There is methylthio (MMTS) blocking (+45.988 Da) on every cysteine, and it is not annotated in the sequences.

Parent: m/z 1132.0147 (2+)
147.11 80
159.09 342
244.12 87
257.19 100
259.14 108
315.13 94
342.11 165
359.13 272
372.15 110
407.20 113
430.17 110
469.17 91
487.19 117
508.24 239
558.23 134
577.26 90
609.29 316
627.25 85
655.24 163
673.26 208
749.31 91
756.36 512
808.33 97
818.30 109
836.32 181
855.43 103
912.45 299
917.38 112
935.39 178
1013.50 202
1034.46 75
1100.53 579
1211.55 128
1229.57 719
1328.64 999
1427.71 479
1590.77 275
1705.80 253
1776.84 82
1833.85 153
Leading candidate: WGDAGADYVVESTGVFTTMEK, 95%
Error: -0.1 ppm; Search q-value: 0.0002; Order not fixed by the main ion series: W1-D3, T18-E20
Annotated peaks: 147.11 -> y1 | 159.09 -> imm. W | 315.13 -> DAGA internal | 359.13 -> b3 | 508.24 -> y4 | 558.23 -> b6 | 609.29 -> y5 | 673.26 -> b7 | 756.36 -> y6 | 808.33 -> a8 | 818.30 -> b8-H2O | 836.32 -> b8 | 855.43 -> y7 | 912.45 -> y8 | 917.38 -> b9-H2O | 935.39 -> b9 | 1013.50 -> y9 | 1034.46 -> b10 | 1100.53 -> y10 | 1211.55 -> y11-H2O | 1229.57 -> y11 | 1328.64 -> y12 | 1427.71 -> y13 | 1590.77 -> y14 | 1705.80 -> y15 | 1776.84 -> y16 | 1833.85 -> y17

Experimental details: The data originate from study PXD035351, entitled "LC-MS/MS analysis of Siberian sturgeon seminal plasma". This sample is of Acipenser baerii origin. Conditions of this sample: material: seminal plasma; treatment: LH-RH injection. The protein sample was treated with trypsin for digestion. The experiment used Orbitrap Exploris 480 as its mass spectrometer.